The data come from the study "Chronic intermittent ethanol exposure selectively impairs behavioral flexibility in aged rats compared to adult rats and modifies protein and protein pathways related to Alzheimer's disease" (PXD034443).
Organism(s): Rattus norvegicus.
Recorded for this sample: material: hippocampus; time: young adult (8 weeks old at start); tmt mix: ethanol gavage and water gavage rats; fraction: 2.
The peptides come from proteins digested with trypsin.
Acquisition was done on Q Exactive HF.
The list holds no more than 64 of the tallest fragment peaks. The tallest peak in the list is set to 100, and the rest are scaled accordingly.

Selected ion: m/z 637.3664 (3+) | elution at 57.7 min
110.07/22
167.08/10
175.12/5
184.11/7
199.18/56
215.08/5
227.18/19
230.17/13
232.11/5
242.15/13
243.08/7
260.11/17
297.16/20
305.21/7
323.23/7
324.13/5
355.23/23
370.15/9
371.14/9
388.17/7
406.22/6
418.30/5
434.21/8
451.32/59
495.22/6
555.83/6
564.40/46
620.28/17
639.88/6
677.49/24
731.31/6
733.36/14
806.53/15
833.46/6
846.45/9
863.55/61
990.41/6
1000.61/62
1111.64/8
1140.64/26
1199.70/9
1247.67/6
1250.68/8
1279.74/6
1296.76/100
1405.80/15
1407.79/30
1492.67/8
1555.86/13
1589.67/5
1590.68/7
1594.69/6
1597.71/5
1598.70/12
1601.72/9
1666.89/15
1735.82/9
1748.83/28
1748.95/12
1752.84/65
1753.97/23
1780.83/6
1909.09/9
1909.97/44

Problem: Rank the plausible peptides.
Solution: LLQMQPAQHGEIIK(+304.21)
Reliability: 0.99

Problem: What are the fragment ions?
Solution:
- y9, 1296.76
- y6, 1000.61
- y5, 863.55
- y1, 451.32
- a2, 199.18
- y2, 564.40
- y10-NH3, 1407.79
- y3, 677.49
- b3, 355.23
- imm(H), 110.07
- QPA internal, 297.16
- b2, 227.18
- QM internal, 260.11
- PAQHGE internal, 620.28
- y12-NH3, 1666.89
- y4, 806.53
- LQ internal, 242.15
- y11, 1555.86
- y8, 1199.70
- PAQH internal, 434.21
- y7-NH3, 1111.64
- QMQ internal, 388.17
- whole tag, 305.21
- y7-H2O++, 555.83
- y12-H2O++, 833.46
- y9-NH3, 1279.74
- y9-H2O++, 639.88
- QM-CO internal, 232.11
- HGE internal, 324.13

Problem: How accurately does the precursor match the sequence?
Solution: With a calculated m/z of 637.3666, the error comes to -0.3 ppm.

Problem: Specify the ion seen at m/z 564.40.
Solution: Identity of m/z 564.40: y2 - the last 2 residues (IK), charge 1+.

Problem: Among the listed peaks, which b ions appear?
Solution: b2 and b3.